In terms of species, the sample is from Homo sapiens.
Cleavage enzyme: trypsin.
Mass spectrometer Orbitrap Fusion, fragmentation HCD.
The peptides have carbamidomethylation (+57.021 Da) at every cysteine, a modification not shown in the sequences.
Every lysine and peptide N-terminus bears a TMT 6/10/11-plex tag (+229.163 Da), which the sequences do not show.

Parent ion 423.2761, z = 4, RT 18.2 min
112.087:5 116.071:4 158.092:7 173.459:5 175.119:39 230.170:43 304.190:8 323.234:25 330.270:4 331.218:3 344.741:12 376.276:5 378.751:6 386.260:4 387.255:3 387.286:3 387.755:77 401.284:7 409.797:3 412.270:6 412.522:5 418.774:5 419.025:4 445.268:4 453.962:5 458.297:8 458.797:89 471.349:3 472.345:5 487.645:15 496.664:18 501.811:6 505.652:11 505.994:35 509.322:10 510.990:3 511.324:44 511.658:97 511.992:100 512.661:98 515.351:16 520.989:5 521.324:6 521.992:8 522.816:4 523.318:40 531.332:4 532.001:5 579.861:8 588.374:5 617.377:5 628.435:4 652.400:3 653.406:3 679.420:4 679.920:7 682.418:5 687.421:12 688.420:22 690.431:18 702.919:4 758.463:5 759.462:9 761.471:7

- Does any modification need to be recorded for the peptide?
  No reportable modification.

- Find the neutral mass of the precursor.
  Mass (neutral) 1689.075 Da, computed as (m/z − 1.00728) × 4.

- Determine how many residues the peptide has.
  It contains 8 residues.

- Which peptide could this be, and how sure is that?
  1) TKLDELKR: firm

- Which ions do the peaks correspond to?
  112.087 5 immonium R-NH3
116.071 4 ?
158.092 7 y1-NH3
173.459 5 ?
175.119 39 y1
230.170 43 intact tag
304.190 8 ?
323.234 25 y3 2+
330.270 4 ?
331.218 3 b1
344.741 12 b2 2+
376.276 5 ?
378.751 6 y4-H2O 2+
386.260 4 ?
387.255 3 ?
387.286 3 ?
387.755 77 y4 2+
401.284 7 b3 2+
409.797 3 ?
412.270 6 ?
412.522 5 ?
418.774 5 parent-H2O 4+
419.025 4 parent-H2O 4+ 13C
445.268 4 y5 2+
453.962 5 y7 3+
458.297 8 ?
458.797 89 b4 2+
471.349 3 ?
472.345 5 ?
487.645 15 ?
496.664 18 ?
501.811 6 y6 2+
505.652 11 ?
505.994 35 b7 3+
509.322 10 ?
510.990 3 ?
511.324 44 ?
511.658 97 ?
511.992 100 ?
512.661 98 ?
515.351 16 y2-NH3
520.989 5 ?
521.324 6 ?
521.992 8 ?
522.816 4 ?
523.318 40 b5 2+
531.332 4 ?
532.001 5 ?
579.861 8 b6 2+
588.374 5 ?
617.377 5 ?
628.435 4 y3-NH3
652.400 3 ?
653.406 3 ?
679.420 4 ?
679.920 7 ?
682.418 5 ?
687.421 12 ?
688.420 22 ?
690.431 18 ?
702.919 4 ?
758.463 5 ?
759.462 9 ?
761.471 7 ?

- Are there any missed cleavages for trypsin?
  Missed cleavage count: 2; located after K2 and K7.